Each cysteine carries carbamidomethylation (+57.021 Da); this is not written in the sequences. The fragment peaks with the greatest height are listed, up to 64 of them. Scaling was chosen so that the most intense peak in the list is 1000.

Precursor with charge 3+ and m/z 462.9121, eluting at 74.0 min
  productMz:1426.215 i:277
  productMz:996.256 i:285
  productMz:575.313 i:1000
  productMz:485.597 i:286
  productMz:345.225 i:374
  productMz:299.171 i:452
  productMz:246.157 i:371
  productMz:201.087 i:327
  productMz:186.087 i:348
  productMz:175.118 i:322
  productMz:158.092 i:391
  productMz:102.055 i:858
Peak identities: 102.06: E immonium | 158.09: a2 | 175.12: y1 | 186.09: b2 | 201.09: int(AE) | 246.16: y2 | 299.17: b3 | 345.23: y3 | 575.31: y5
Candidates: {"NALIAEAETEVAR": "99%"}
Molecular formula: C58H99N17O22 | Mass error: -0.4 ppm | Explained intensity: 84% | Bond coverage: 6 of 12 | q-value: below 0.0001 | Precursor neutral mass: 1385.714 Da | Order not shown by the fragments: N1-A2, I4-E8, T9-E10

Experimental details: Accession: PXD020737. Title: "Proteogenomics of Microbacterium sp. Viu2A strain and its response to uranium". The material is from Microbacterium sp. The digestion used trypsin. Instrument = Q Exactive HF.